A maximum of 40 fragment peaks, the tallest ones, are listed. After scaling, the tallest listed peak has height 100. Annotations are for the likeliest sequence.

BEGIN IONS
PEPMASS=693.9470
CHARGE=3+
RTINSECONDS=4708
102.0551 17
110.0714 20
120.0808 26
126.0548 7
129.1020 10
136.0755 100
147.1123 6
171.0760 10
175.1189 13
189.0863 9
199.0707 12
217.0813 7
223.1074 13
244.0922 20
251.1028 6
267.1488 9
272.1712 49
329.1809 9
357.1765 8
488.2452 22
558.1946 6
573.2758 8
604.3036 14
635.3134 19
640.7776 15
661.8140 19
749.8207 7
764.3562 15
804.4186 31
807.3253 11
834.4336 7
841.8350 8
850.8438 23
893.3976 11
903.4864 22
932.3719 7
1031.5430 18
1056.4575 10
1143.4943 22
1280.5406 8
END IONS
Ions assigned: 175.1189 (y(1) +R); 272.1712 (y(2) +P); 488.2452 (y(4) +SE); 635.3134 (y(5) +F); 764.3562 (y(6) +E); 893.3976 (y(7) +E); 1056.4575 (y(8) +Y); 1143.4943 (y(9) +S); 1280.5406 (y(10) +H); 640.7776 (y(10)(2+)); 749.8207 (y(12)(2+) +SM); 807.3253 (y(13)(2+) +D); 850.8438 (y(14)(2+) +S); 932.3719 (y(15)(2+) +Y); 217.0813 (b(2) +ES); 841.8350 (y(14)-H2O(2+)); 199.0707 (b(2)-H2O); 102.0551 (a(1)); 189.0863 (a(2)); 223.1074 (SY-CO internal); 251.1028 (SY internal); 110.0714 (Imm-H); 120.0808 (Imm-F); 136.0755 (Imm-Y)
Ranked matches:
* ESYSDSMHSYEEFSEPR 0.99
Mods: none; Formula: C88H122N22O35S; Calculated mass: 2078.8164 Da; Measured neutral mass: 2078.819 Da; Order not shown by the fragments: E1-S2, S6-M7, S14-E15

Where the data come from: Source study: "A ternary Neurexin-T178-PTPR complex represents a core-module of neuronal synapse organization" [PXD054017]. Species listed for the study: Mus musculus and Rattus norvegicus. Experimental condition: material: brain membrane fraction; treatment: none (input membranes); method: Q Exactive HF-X, HCD top25. Proteolysis: trypsin. Fragmentation method: HCD.